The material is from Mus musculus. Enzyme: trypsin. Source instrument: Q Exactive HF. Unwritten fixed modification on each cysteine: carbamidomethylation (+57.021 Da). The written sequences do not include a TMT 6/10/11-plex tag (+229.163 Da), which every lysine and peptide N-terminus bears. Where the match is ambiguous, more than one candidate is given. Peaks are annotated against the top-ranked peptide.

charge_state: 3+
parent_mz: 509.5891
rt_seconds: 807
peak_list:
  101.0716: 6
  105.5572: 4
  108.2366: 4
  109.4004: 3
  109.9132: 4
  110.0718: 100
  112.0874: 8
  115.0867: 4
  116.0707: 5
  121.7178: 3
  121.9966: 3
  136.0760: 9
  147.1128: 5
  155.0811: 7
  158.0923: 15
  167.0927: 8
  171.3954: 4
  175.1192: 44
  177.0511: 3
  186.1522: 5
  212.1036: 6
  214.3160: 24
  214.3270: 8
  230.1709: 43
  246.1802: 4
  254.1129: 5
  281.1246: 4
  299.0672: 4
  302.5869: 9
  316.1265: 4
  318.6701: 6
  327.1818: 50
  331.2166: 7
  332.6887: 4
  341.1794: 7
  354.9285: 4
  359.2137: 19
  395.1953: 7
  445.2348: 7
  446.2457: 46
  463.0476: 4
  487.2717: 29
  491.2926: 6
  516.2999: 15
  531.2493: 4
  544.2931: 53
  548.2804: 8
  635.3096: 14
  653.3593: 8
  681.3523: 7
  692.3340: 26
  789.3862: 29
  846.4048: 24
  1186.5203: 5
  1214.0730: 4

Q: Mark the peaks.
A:
  175.12 y1
  548.28 y5
  635.31 y6
  692.33 y7
  789.39 y8
  395.20 y8++
  846.40 y9
  359.21 b1
  487.27 b2
  544.29 b3
  681.35 b4
  341.18 b4++
  158.09 y1-NH3
  531.25 y5-NH3
  331.22 a1
  516.30 a3
  653.36 a4
  155.08 int GP
  212.10 int GPG
  101.07 Imm-Q
  110.07 Imm-H
  112.09 Imm-R-NH3
  230.17 cleaved tag

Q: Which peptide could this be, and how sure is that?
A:
* EQGHGPGSSSQAR 99%

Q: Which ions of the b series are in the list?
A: b1, b2, b3 and b4.

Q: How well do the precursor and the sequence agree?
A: Since the calculated m/z is 509.5885, the error works out to +1.2 ppm.